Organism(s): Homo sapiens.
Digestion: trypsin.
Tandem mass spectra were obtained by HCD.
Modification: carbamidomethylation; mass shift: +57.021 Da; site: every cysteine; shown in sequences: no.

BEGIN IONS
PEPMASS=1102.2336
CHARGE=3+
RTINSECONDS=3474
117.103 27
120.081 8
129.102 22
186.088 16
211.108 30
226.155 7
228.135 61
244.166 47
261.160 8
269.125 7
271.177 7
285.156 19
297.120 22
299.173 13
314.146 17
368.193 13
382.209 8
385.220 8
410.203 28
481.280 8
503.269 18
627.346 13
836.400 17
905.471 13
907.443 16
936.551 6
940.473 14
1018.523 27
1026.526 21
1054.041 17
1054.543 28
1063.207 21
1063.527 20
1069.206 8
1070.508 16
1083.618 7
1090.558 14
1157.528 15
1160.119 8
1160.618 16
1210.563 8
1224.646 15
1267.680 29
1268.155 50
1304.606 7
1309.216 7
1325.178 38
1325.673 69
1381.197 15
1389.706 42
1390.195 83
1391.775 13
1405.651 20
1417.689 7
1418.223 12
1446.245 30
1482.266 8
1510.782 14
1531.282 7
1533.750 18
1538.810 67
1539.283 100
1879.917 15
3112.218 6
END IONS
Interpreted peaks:
244.166: y2
503.269: y4
836.400: y7
907.443: y8
1070.508: y9
1157.528: y10
1304.606: y11
1405.651: y12
1533.750: y13
940.473: y16²⁺
1018.523: y18²⁺
1054.041: y19²⁺
1160.119: y21²⁺
1267.680: y23²⁺
1325.178: y24²⁺
1389.706: y25²⁺
1446.245: y26²⁺
228.135: b2
285.156: b3
1325.673: b14
129.102: y1-H2O
226.155: y2-H2O
1381.197: y25-NH3²⁺
211.108: b2-NH3
186.088: internal QG
299.173: internal GGAL
314.146: internal QGGA
120.081: immonium F
1054.543: y19²⁺ iso1
1160.618: y21²⁺ iso1
Putative peptide: VQGGALEDSQLVAGVAFKKTFSYAGFEMQPK with an M+1 precursor (moderate); alternatively VQGGALEDSQ[Deamidated]LVAGVAFKKTFSYAGFEMQPK (very low)
Protein match: T-complex protein 1 subunit eta (CCT7, Q99832)
Position in protein: 200-230
Precursor neutral mass: 3303.679 Da (M+1 peak)